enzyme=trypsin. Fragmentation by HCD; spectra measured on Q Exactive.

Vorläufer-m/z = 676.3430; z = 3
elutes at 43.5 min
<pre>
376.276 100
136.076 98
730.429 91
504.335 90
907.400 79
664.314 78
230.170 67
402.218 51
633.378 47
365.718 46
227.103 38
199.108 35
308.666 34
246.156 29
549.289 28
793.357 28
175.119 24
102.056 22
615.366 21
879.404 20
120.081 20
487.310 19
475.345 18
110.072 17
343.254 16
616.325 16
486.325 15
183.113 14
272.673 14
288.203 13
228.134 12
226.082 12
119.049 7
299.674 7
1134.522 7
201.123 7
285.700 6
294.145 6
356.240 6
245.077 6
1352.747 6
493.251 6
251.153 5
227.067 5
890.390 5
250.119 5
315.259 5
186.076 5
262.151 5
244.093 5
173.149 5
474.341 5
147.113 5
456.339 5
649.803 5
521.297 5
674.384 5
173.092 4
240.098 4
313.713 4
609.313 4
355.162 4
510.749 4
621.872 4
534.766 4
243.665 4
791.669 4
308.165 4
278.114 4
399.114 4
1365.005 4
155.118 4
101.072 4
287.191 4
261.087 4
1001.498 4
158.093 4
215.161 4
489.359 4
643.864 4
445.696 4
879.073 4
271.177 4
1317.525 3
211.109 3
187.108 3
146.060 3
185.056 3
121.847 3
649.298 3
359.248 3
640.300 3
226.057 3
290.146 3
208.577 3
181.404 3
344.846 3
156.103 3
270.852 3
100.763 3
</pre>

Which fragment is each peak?
  376.28 y_1 +K(tmt)
  504.34 y_2 +Q
  633.38 y_3 +E
  730.43 y_4 +P
  365.72 y_4²⁺
  287.19 b_1 +(tmt)-G
  402.22 b_2 +D
  549.29 b_3 +F
  664.31 b_4 +D
  793.36 b_5 +E
  907.40 b_6 +N
  1134.52 b_8 +LN
  359.25 y_1-NH3
  486.33 y_2-H2O
  487.31 y_2-NH3
  615.37 y_3-H2O
  521.30 a_3
  879.40 a_6
  199.11 int PE-CO
  226.08 int EN-H2O
  227.07 int DE-H2O
  227.10 int PE
  228.13 int NL
  244.09 int EN
  245.08 int DE
  250.12 int NY-CO
  278.11 int NY
  355.16 int PEQ
  101.07 Q immonium
  102.06 E immonium
  120.08 F immonium
  136.08 Y immonium
  230.17 intact tag

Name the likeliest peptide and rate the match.
(tmt)-GDFDENLNYPEQK(tmt)
Certainty: 99%
Other contenders: -

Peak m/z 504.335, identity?
m/z 504.335 is labelled y_2, which refers to the last 2 residues (QK), charge 1+.

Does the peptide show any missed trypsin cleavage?
No site was missed.